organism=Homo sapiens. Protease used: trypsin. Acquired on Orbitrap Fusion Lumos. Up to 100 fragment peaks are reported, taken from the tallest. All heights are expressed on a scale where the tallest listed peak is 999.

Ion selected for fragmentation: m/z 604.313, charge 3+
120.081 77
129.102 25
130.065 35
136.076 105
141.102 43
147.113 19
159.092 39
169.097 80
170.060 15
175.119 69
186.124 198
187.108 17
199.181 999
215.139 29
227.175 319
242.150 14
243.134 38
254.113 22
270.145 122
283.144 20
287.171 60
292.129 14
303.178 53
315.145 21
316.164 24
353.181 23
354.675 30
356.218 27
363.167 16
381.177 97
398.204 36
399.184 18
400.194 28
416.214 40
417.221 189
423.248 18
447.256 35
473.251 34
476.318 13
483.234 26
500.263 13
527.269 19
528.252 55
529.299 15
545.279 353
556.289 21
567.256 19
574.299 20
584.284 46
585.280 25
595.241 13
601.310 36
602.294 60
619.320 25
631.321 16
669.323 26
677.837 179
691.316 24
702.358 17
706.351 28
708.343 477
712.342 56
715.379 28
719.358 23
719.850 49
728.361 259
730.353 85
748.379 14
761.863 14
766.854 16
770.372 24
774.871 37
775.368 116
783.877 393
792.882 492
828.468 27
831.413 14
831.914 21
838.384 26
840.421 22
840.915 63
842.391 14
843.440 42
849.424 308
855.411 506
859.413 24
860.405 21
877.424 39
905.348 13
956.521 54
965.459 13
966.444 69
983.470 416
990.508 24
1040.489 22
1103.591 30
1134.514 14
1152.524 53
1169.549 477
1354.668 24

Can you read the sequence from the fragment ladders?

Precursor m/z 604.313, charge 3+, neutral mass 1809.917 Da.

Reading from the C-terminal end, the y series starts at water plus a proton (19.018):
y1 175.119: +156.101 = R
y2 303.178: +128.059 = Q
y3 417.221: +114.043 = N
y4 545.279: +128.058 = Q
y5 708.343: +163.064 = Y
y6 855.411: +147.068 = F
y7 983.470: +128.059 = Q
y8 1169.549: +186.079 = W
y9 1354.668: +185.119 = K(+57.02)
MH+ minus the last y ion: 456.26 = unidentified residues

For the b series, read from the N-terminus and start from a proton (1.007):
b2 227.175: +226.168 = tentatively L/I + L/I
b3 356.218: +129.043 = E
b? 828.468: +472.250 = unidentified residues
b? 956.521: +128.053 = Q
b? 1103.591: +147.070 = F

Given the precursor mass, the b ion at 356.218 and the y ion at 1354.668 break bonds that are 101.05 apart: T

Combined: [226.168 Da]ETK(cam)WQFYQNQR. These steps give only the mass of each gap.

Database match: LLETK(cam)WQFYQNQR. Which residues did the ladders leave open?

226.168: LL, 226.168 by calculation
Total: 1809.916 Da calculated, 1809.917 Da from the precursor.

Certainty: very likely, 90%
Interpreted peaks: 120.081 F immonium, 136.076 Y immonium, 159.092 W immonium, 175.119 y1, 199.181 a2, 215.139 internal-LE-CO, 227.175 b2, 243.134 internal-LE, 287.171 internal-TK(cam), 292.129 internal-YQ, 303.178 y2, 315.145 internal-WQ, 354.675 y5++, 356.218 b3, 398.204 internal-ETK(cam)-H2O, 400.194 y3-NH3, 416.214 internal-ETK(cam), 417.221 y3, 473.251 internal-TK(cam)W, 500.263 internal-K(cam)WQ, 527.269 y4-H2O, 528.252 y4-NH3, 529.299 internal-LETK(cam), 545.279 y4, 567.256 internal-QFYQ, 585.280 y8++, 601.310 internal-TK(cam)WQ, 602.294 internal-ETK(cam)W, 669.323 y9-NH3++, 677.837 y9++, 691.316 y5-NH3, 708.343 y5, 719.358 y10-H2O++, 719.850 y10-NH3++, 728.361 y10++, 783.877 y11-H2O++, 792.882 y11++, 828.468 b6, 838.384 y6-NH3, 840.421 y12-H2O++, 840.915 y12-NH3++, 849.424 y12++, 855.411 y6, 956.521 b7, 966.444 y7-NH3, 983.470 y7, 1103.591 b8, 1152.524 y8-NH3, 1169.549 y8, 1354.668 y9